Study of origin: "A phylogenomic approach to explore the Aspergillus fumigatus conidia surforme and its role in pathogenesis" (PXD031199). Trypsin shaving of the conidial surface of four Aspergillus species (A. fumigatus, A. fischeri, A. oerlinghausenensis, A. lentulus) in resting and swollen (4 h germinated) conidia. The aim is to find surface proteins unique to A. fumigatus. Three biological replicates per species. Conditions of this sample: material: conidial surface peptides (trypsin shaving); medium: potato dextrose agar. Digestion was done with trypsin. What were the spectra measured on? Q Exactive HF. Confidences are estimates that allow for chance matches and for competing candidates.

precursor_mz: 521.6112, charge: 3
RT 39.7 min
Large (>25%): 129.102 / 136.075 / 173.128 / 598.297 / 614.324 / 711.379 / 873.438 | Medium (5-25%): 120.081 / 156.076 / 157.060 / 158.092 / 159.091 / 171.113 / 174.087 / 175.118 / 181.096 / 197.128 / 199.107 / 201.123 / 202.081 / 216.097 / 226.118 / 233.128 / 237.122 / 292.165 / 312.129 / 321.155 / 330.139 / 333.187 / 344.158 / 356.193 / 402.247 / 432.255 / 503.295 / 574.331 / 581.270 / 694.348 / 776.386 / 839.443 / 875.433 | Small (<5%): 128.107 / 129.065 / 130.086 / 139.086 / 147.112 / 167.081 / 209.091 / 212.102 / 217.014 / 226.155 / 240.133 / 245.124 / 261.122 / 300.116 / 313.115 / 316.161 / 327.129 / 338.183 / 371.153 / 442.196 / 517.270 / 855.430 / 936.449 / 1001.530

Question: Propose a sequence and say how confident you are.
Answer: {"SLPTYKPSDAAVASR": "99%"}

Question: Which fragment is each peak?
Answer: 873.438: y9; 173.128: a2; 136.075: imm(Y); 175.118: y1; 574.331: y6; 432.255: y4; 333.187: y3; 503.295: y5; 201.123: b2; 776.386: y8; 158.092: y1-NH3; 316.161: y3-NH3; 1001.530: y10; 245.124: y2-NH3; 371.153: int. PSDA; 855.430: y9-H2O; 300.116: int. PSD

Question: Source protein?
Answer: Transketolase (Aud_008214, A0A8H3NEW3, Aspergillus udagawae), residues 345 to 359 (other genes whose proteins hold it: 3).

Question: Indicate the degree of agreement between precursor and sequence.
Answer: Error in ppm: +1.1 (calculated m/z 521.6106).